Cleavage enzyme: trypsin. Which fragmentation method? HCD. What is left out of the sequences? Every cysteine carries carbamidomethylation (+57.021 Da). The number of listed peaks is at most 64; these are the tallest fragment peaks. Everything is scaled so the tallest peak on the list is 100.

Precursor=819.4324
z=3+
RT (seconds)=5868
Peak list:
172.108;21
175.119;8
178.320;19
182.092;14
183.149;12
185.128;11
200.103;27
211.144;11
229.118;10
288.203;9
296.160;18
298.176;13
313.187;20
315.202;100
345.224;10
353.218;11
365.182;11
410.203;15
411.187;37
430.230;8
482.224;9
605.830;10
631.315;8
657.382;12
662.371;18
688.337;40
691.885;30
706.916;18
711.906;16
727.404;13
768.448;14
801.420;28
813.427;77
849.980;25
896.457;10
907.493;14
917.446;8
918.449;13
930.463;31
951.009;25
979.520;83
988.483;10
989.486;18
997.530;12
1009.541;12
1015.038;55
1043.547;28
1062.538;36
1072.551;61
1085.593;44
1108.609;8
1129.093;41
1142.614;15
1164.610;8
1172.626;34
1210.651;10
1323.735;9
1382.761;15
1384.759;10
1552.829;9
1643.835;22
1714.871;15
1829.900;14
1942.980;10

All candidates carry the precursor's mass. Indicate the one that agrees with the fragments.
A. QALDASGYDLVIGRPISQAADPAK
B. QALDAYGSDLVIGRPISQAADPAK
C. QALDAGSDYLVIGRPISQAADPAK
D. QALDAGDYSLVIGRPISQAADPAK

C; QALDAGSDYLVIGRPISQAADPAK.

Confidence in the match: 99%
Explained peaks: a2 = 172.108, b2-H2O = 182.092, internal AL = 185.128, b2 = 200.103, internal LD = 229.118, b3-NH3 = 296.160, y3-NH3 = 298.176, b3 = 313.187, y3 = 315.202, b4-H2O = 410.203, b4-NH3 = 411.187, y4 = 430.230, b5-NH3 = 482.224, y12++ = 605.830, y13++ = 662.371, y14++ = 711.906, y15++ = 768.448, prec-H2O+++ = 813.427, y16++ = 849.980, y17++ = 907.493, y18++ = 951.009, y19++ = 979.520, y10 = 997.530, y20++ = 1015.038, b21-H2O++ = 1062.538, y21++ = 1072.551, y22++ = 1129.093, y23++ = 1164.610, y12 = 1210.651, y13 = 1323.735
Looks chimeric with: LPAALATHKPDVVVIELGGNDGLR, charge 3, m/z 819.13; its peaks: y1 = 175.119, b2 = 211.144, y2 = 288.203, y3 = 345.224, b4 = 353.218, y6 = 631.315, y7 = 688.337, y8 = 801.420, y9 = 930.463, y10 = 1043.547, y11 = 1142.614, y15 = 1552.829